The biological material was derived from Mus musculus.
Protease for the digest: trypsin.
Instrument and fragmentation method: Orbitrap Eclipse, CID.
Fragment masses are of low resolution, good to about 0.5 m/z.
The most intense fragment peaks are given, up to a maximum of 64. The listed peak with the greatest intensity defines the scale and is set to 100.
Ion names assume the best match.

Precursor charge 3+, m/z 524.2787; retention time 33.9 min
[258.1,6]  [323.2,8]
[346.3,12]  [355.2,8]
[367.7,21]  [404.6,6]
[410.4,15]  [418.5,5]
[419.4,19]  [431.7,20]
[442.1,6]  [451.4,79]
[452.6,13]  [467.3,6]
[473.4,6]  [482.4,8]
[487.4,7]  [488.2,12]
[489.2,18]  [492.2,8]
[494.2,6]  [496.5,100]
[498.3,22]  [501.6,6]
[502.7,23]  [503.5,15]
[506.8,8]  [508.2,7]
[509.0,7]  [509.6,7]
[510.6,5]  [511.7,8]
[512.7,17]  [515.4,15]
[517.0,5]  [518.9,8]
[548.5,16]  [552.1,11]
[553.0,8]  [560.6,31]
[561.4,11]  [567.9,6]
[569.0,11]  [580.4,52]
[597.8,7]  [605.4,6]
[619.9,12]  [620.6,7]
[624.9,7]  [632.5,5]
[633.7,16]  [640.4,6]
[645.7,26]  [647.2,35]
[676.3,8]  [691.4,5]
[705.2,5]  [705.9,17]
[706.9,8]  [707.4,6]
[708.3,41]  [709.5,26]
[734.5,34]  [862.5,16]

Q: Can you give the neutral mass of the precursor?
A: 1569.814 Da, calculated as (m/z − 1.00728) × 3.

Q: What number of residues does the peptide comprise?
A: It has 9 residues.

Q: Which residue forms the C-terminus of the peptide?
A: Lysine [K].

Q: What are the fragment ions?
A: y1+ (451.4), y2+ (580.4), y3+ (709.5), y4++ (419.4), y6++ (512.7), b3+ (548.5), b5+ (734.5), b5++ (367.7), b6+ (862.5), b6++ (431.7), b7++ (496.5), b8++ (560.6), b8-H2O++ (552.1)

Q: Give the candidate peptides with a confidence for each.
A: [+304.2071]-GDAGEQEEK[+304.2071]
Conf.: secure, 99%
Not ruled out: n/a

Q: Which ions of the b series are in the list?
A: b3, b5, b6, b7 and b8.

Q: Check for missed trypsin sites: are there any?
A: Zero.

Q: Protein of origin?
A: Uncharacterized protein KIAA0513 (Kiaa0513, Q8R0A7), residues 324 to 332.